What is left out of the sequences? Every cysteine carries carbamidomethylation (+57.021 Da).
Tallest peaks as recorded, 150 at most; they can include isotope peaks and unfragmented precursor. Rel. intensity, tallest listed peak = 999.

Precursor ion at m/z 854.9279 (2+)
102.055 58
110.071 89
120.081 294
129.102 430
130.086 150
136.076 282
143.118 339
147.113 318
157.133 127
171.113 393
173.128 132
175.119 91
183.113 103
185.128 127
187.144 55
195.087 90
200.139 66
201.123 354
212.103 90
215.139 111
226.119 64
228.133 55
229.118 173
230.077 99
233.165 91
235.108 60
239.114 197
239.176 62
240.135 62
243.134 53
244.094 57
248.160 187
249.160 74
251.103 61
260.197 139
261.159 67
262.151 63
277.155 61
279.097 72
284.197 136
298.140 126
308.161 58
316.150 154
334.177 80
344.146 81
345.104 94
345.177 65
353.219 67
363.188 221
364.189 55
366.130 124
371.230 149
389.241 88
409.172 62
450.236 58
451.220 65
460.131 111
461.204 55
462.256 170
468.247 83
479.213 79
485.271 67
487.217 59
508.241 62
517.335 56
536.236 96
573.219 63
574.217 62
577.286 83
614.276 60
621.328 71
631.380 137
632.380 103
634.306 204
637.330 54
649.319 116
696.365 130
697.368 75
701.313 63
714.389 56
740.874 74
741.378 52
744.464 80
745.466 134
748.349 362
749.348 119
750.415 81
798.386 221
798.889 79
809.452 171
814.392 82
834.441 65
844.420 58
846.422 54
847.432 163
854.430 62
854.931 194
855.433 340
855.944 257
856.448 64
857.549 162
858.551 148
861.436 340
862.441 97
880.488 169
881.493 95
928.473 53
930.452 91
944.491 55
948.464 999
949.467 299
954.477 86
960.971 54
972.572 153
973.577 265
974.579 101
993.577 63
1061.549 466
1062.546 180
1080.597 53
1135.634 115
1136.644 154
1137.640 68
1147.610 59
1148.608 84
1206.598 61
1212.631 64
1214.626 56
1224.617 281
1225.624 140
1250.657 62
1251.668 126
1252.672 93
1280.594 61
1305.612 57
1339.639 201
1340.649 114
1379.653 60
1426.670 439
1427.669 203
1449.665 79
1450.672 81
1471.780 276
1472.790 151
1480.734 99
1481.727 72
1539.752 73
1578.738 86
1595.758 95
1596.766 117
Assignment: IDDNDYDLLNKELK as its M+1 isotope [moderate]; or IDDN(deam)DYDLLNKELK [very low]
The 1 Da shift has two readings: isotope or deamidation.
Assignments, taking the likeliest candidate: 102.055 is immonium E, 129.102 is y1-H2O, 130.086 is y1-NH3, 136.076 is immonium Y, 147.113 is y1, 201.123 is a2, 229.118 is b2, 260.197 is y2, 316.150 is a3, 344.146 is b3, 371.230 is y3-H2O, 389.241 is y3, 517.335 is y4, 573.219 is b5, 574.217 is b5 isotope, 631.380 is y5, 632.380 is y5 isotope, 744.464 is y6, 745.466 is y6 isotope, 854.430 is parent++, 854.931 is parent++ isotope, 855.433 is parent++ 2nd isotope, 855.944 is parent++ 3rd isotope, 857.549 is y7, 858.551 is y7 isotope, 972.572 is y8, 973.577 is y8 isotope, 974.579 is y8 2nd isotope, 1135.634 is y9, 1136.644 is y9 isotope, 1137.640 is y9 2nd isotope, 1250.657 is y10, 1251.668 is y10 isotope, 1252.672 is y10 2nd isotope

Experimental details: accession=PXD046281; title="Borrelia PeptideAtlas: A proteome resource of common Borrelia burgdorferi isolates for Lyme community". Sample origin: Borreliella burgdorferi. Sample conditions: run type: fraction series; strain: B31-5A4; extract: total proteome, high pH reversed-phase fractionation; fraction: fraction 2.